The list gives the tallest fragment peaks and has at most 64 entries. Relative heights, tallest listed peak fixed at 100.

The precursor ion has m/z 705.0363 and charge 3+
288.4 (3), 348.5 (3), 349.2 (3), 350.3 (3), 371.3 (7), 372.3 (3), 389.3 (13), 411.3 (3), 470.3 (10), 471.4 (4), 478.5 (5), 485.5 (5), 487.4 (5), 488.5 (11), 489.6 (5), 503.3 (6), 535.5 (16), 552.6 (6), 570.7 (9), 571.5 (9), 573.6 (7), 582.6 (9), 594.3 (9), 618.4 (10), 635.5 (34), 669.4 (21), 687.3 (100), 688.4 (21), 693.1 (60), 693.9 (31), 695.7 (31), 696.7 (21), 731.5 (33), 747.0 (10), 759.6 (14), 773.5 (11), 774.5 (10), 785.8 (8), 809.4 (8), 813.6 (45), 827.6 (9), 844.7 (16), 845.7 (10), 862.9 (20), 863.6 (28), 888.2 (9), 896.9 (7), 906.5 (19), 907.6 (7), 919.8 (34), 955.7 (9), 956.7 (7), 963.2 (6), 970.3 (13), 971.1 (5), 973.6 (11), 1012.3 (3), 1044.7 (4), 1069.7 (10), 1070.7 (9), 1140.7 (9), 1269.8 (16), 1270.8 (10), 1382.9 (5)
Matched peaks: 389.3 y3 +LTR, 731.5 y6 +NEV, 844.7 y7 +L, 973.6 y8 +E, 487.4 y8++, 1044.7 y9 +A, 759.6 b7, 906.5 b8 +F, 1069.7 b9 +Y, 535.5 b9++, 1140.7 b10 +A, 1269.8 b11 +E, 635.5 b11++, 1382.9 b12 +L, 862.9 b15++ +NEV, 919.8 b16++ +L, 970.3 b17++ +T, 827.6 y7-NH3, 955.7 y8-H2O, 747.0 y13-H2O++, 963.2 y17-H2O++, 488.5 y4 or b4, 813.6 b14++ or y14++, 845.7 y7 iso1, 907.6 b8 iso1, 1270.8 b11 iso1
Matches:
1. [+42.0106]-KFVADGVFYAELNEVLTR: 0.40
2. something else: 0.60

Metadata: Sampled organism(s): Arabidopsis thaliana. Protein cleavage by trypsin. These spectra were measured on LTQ Orbitrap Velos. The fragment scans are low resolution (about ±0.5 m/z).